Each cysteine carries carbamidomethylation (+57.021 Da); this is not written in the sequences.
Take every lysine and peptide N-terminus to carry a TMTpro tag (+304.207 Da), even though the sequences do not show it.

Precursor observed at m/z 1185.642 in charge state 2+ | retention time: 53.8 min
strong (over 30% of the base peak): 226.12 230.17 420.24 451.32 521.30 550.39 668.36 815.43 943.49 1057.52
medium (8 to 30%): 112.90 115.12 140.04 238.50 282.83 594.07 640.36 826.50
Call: DTFFQNPQYVFEVK
Conf.: 0.99
Mods: only the fixed ones; Formula: C100[13C]14H166N20[15N]4O30; Calculated monoisotopic mass: 2369.2553 Da; Intensity explained: 77%; Bond coverage: 9 of 13; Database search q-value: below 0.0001; Protein: Calpain-5 (Capn5, O08688); Position in protein: 382-395; Measured neutral mass: 2369.269 Da
Peak annotations:
451.32 → y1
550.39 → y2
826.50 → y4
420.24 → b1
521.30 → b2
668.36 → b3
815.43 → b4
943.49 → b5
1057.52 → b6
640.36 → a3
226.12 → int PQ

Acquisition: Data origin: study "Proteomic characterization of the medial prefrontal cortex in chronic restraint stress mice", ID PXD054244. Derived from Mus musculus. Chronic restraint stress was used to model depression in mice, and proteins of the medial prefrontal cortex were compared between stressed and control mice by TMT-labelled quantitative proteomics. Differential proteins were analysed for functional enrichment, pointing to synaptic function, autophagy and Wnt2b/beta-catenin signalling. The digest was prepared with trypsin. Analysis was carried out on Orbitrap Fusion Lumos.